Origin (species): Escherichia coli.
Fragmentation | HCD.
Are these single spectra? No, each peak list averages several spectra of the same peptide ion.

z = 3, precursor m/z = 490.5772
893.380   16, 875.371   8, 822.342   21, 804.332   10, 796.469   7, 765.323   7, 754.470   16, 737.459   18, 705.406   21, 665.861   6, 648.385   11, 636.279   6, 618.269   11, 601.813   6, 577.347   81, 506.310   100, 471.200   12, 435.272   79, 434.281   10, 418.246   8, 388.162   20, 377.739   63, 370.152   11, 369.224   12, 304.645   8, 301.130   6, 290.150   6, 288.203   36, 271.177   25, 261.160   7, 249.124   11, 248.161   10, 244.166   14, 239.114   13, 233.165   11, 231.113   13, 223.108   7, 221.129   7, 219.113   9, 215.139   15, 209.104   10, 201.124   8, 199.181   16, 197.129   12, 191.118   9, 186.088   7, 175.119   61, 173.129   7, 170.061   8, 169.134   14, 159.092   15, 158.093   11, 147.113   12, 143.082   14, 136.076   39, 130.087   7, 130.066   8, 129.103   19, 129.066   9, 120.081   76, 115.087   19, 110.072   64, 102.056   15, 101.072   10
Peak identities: 175.119 y1+, 288.203 y2+, 435.272 y3+, 506.310 y4+, 577.347 y5+, 648.385 y6+, 705.406 y7+, 388.162 b3+, 636.279 b5+, 765.323 b6+, 822.342 b7+, 893.380 b8+, 158.093 y1-NH3+, 271.177 y2-NH3+, 418.246 y3-NH3+, 370.152 b3-H2O+, 471.200 b4-H2O+, 618.269 b5-H2O+, 804.332 b7-H2O+, 875.371 b8-H2O+, 223.108 a2+, 101.072 internal GA-CO, 115.087 internal AA-CO, 129.066 internal GA, 143.082 internal AA, 191.118 internal AF-CO, 219.113 internal AF, 221.129 internal TF-CO, 231.113 internal TF-H2O, 233.165 internal FL-CO, 239.114 internal HT, 249.124 internal TF, 261.160 internal FL, 290.150 internal AAF, 301.130 internal YH, 102.056 immonium E, 110.072 immonium H, 120.081 immonium F, 136.076 immonium Y
Suggested sequence: SYHTFEGAAAFLR
Confidence: 99%
Mods: none; Formula: C68H96N18O19; Calculated monoisotopic mass: 1468.7099 Da; Bonds covered: 9 of 12; Protein match: Bacterial non-heme ferritin (ftnA, P0A998); Position in protein: 32-44; Organism: Escherichia coli